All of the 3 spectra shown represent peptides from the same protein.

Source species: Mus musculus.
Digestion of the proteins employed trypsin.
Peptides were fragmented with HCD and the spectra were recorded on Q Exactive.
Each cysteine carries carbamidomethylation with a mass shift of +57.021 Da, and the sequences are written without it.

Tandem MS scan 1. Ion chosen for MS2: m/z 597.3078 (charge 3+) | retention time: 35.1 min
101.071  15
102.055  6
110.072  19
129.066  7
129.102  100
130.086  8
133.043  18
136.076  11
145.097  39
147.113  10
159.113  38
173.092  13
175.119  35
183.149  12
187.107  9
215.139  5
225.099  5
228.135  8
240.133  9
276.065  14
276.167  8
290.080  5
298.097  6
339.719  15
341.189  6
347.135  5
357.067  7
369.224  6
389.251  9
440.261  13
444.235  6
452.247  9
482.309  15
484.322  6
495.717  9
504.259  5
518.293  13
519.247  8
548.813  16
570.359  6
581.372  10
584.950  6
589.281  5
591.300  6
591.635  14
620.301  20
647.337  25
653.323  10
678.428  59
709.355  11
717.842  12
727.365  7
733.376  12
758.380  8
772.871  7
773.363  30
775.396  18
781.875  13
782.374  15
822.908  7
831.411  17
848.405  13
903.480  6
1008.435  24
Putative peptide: KVQELCEKQEELTR
Confidence: 99%
Assigned peaks: y1 (175.119), y12-NH3^2+ (773.363), y5 (647.337), y6 (775.396), imm C(cam) (133.043), y13^2+ (831.411), y12^2+ M+1 (782.374), imm Q (101.071), precursor-NH3^3+ (591.635), y4 (518.293), y12^2+ (781.875), y11^2+ (717.842), y10^2+ (653.323), y3 (389.251), y7^2+ (452.247), y2 (276.167), b6 (758.380), y13-NH3^2+ (822.908), y12-H2O^2+ (772.871), precursor-H2O^3+ (591.300), y7 (903.480), imm E (102.055)

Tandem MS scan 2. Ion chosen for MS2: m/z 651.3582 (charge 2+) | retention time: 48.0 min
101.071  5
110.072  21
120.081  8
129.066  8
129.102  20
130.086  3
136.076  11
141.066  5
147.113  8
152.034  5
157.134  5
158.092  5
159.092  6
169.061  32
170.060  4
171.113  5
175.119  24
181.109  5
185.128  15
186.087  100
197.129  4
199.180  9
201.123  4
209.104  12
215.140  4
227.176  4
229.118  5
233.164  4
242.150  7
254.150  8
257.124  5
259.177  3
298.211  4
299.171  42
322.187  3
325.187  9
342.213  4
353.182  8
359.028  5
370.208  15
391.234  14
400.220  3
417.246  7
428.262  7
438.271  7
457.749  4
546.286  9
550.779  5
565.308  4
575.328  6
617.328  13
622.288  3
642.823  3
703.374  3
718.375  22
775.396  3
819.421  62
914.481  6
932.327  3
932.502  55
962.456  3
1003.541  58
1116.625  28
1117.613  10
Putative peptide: GQLALTTAELER
Confidence: 99%
Assigned peaks: b2 (186.087), y7 (819.421), y9 (1003.541), y8 (932.502), b3 (299.171), b2-NH3 (169.061), y10 (1116.625), y1 (175.119), y6 (718.375), b4 (370.208), LA internal (185.128), y5 (617.328), y4 (546.286), b4-NH3 (353.182), QL internal (242.150), y3 (417.246), LA-CO internal (157.134), a2 (158.092), imm Q (101.071), LT internal (215.140), a4 (342.213), LAL internal (298.211), y8-H2O^2+ (457.749), LT-H2O internal (197.129), y3-NH3 (400.220)

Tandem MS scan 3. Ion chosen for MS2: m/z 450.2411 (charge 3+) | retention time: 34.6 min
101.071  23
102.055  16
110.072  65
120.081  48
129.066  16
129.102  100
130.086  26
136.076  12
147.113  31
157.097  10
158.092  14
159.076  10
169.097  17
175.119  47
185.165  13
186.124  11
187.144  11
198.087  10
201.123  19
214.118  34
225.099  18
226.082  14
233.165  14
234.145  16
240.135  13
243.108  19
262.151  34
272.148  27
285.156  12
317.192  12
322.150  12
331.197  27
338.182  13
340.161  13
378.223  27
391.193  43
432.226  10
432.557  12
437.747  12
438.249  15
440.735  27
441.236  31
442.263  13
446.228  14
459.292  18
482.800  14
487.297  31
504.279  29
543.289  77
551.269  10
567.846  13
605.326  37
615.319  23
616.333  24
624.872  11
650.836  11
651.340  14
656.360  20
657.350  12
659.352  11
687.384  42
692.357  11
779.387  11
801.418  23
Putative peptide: KLEAQSSTLESR
Confidence: 99%
Assigned peaks: y1 (175.119), y3 (391.193), y5 (605.326), y2 (262.151), y4 (504.279), imm Q (101.071), imm E (102.055), y1-NH3 (158.092), b4 (442.263), b6 (657.350), y6 (692.357), y7 (779.387)

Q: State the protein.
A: Centromere-associated protein E (Cenpe, Q6RT24).